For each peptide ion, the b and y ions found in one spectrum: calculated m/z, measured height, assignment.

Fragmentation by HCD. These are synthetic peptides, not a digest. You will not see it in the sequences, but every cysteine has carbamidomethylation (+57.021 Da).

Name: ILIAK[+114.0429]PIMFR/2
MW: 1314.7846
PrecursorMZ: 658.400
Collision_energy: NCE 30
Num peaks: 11
175.1190 16 y1
227.1754 58 b2
340.2595 8 b3
411.2966 9 b4
453.2549 16 y6²⁺
488.7735 16 y7²⁺
545.3155 34 y8²⁺
663.3647 100 y5
905.5026 23 y6
976.5397 87 y7
1089.6238 43 y8

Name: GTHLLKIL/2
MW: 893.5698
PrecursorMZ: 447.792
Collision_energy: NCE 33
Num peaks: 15
132.1019 36 y1
159.0764 6 b2
245.1860 22 y2
296.1353 77 b3
325.7029 5 b6²⁺
368.7576 40 y6²⁺
373.2809 13 y3
382.2449 21 b7²⁺
409.2194 100 b4
486.3650 11 y4
522.3035 72 b5
599.4490 5 y5
650.3984 16 b6
736.5080 5 y6
763.4825 10 b7

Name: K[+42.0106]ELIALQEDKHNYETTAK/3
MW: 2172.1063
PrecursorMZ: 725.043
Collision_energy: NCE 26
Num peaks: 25
147.1128 2 y1
300.1554 29 b2
413.2395 21 b3
420.2453 4 y4
482.2302 7 y8²⁺
484.2766 1 b8²⁺
526.3235 6 b4
546.2776 6 y9²⁺
597.3607 2 b5
603.7911 1 y10²⁺
668.3124 2 y11²⁺
712.3512 2 y6
732.3417 8 y12²⁺
788.8837 16 y13²⁺
824.4023 56 y14²⁺
826.3941 2 y7
877.4414 2 b14²⁺
880.9443 53 y15²⁺
937.4863 100 y16²⁺
963.4531 6 y8
1002.0076 20 y17²⁺
1014.0076 2 b17²⁺
1091.5480 1 y9
1206.5750 1 y10
1210.6677 1 b10

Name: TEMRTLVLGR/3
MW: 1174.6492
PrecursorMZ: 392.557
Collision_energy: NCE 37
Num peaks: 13
175.1190 100 y1
231.0975 9 b2
232.1404 26 y2
345.2245 75 y3
407.7665 6 y7²⁺
444.2929 38 y4
473.2867 53 y8²⁺
518.2391 13 b4
537.8080 19 y9²⁺
557.3770 14 y5
619.2868 10 b5
658.4246 24 y6
732.3709 6 b6

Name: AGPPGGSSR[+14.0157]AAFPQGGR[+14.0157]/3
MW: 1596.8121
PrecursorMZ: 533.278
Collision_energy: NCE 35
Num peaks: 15
129.0659 1 b2
189.1346 2 y1
226.1186 3 b3
264.6481 2 y5²⁺
303.1775 1 y3
431.2361 1 y4
528.2889 6 y5
609.8206 5 y12²⁺
638.3312 28 y13²⁺
675.3573 2 y6
686.8577 100 y14²⁺
735.3840 4 y15²⁺
746.3944 2 y7
763.8948 1 y16²⁺
817.4315 3 y8

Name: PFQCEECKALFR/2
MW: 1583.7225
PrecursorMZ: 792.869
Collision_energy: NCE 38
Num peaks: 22
175.1190 49 y1
245.1284 73 b2
322.1874 30 y2
373.1870 34 b3
397.7207 3 y6²⁺
435.2714 29 y3
506.3085 53 y4
526.7633 2 y8²⁺
533.2177 6 b4
606.7786 11 y9²⁺
634.4035 26 y5
670.8079 5 y10²⁺
744.3421 9 y11²⁺
791.3029 3 b6
794.4341 55 y6
923.4767 55 y7
1052.5193 57 y8
1150.4656 4 b9
1212.5500 100 y9
1263.5497 2 b10
1340.6085 41 y10
1487.6770 18 y11

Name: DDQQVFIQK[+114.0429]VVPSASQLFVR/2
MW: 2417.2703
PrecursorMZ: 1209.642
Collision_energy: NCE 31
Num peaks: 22
175.1190 7 y1
231.0612 3 b2
274.1874 3 y2
359.1198 10 b3
421.2558 5 y3
487.1783 31 b4
552.3140 4 y10²⁺
586.2467 35 b5
662.3984 2 y5
733.3151 22 b6
749.4304 6 y6
846.3992 12 b7
907.4996 4 y8
974.4578 2 b8
1004.5524 100 y9
1103.6207 35 y10
1202.6892 23 y11
1216.5957 3 b9
1444.8270 9 y12
1572.8856 10 y13
1685.9697 4 y14
1833.0381 3 y15

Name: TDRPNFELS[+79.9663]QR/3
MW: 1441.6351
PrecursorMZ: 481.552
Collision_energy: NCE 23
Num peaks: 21
175.1190 14 y1
217.0819 17 b2
292.1336 36 y4²⁺
292.6430 17 b5²⁺
303.1775 18 y2
356.6549 4 y5²⁺
366.1772 39 b6²⁺
373.1830 15 b3
430.1891 12 y6²⁺
430.6985 85 b7²⁺
470.1759 55 y3
487.2405 12 b8²⁺
535.7369 4 y8²⁺
583.2599 73 y4
584.2787 100 b5
613.7875 29 y9²⁺
671.3010 30 y10²⁺
712.3026 15 y5
731.3471 69 b6
859.3710 7 y6
860.3897 46 b7

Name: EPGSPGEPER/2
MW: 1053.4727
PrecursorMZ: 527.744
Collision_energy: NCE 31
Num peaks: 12
175.1190 3 y1
284.1241 9 b3
342.6692 45 y6²⁺
371.1561 2 b4
386.1852 2 y7²⁺
401.2143 30 y3
463.2223 6 y9²⁺
530.2569 4 y4
587.2784 11 y5
684.3311 100 y6
771.3632 2 y7
828.3846 10 y8

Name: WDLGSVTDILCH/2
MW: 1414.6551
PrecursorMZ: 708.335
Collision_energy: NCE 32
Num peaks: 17
156.0768 46 y1
302.1135 100 b2
316.1074 64 y2
415.1976 9 b3
429.1915 41 y3
472.2191 4 b4
557.7817 2 y10²⁺
559.2511 4 b5
657.3025 19 y5
758.3502 48 y6
759.3672 14 b7
857.4186 23 y7
874.3941 2 b8
944.4506 18 y8
1001.4720 52 y9
1114.5562 28 y10
1229.5830 18 y11

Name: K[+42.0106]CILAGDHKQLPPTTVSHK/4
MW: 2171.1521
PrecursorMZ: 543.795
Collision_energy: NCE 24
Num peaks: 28
147.1128 2 y1
331.1435 5 b2
371.2037 4 y3
385.2138 4 y7²⁺
433.7402 15 y8²⁺
436.2361 1 b11³⁺
444.2275 3 b3
468.5870 24 b12³⁺
470.2722 5 y4
500.9379 11 b13³⁺
533.2791 1 b9²⁺
534.6205 10 b14³⁺
539.2899 100 y15³⁺
568.3030 3 b15³⁺
571.3198 10 y5
576.9846 2 y16³⁺
597.3084 3 b10²⁺
601.3258 5 b16³⁺
614.6793 3 y17³⁺
653.8505 17 b11²⁺
668.0228 2 y18³⁺
672.3675 10 y6
676.0228 1 b18³⁺
702.3768 5 b12²⁺
769.4203 19 y7
800.3971 1 b7
801.4271 1 b14²⁺
866.4730 1 y8

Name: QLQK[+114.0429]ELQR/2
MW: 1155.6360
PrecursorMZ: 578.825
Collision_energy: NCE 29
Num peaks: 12
175.1190 55 y1
242.1499 24 b2
303.1775 56 y2
370.2085 13 b3
394.2247 12 y5²⁺
416.2616 57 y3
458.2540 30 y6²⁺
514.7960 14 y7²⁺
545.3042 100 y4
787.4421 96 y5
915.5007 100 y6
1028.5847 10 y7

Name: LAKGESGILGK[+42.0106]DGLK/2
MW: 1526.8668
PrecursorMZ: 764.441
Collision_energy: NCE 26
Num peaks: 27
147.1128 6 y1
185.1284 4 b2
313.2234 7 b3
317.2183 18 y3
370.2449 6 b4
432.2453 7 y4
499.2875 13 b5
586.3195 6 b6
602.3508 2 y5
634.8459 1 b13²⁺
643.3409 4 b7
659.3723 23 y6
672.3801 100 y13²⁺
707.8986 28 y14²⁺
756.4250 10 b8
772.4564 16 y7
869.5091 11 b9
885.5404 4 y8
926.5306 2 b10
942.5618 15 y9
1029.5939 23 y10
1096.6361 2 b11
1158.6365 11 y11
1211.6631 13 b12
1215.6580 56 y12
1343.7529 5 y13
1381.7686 5 b14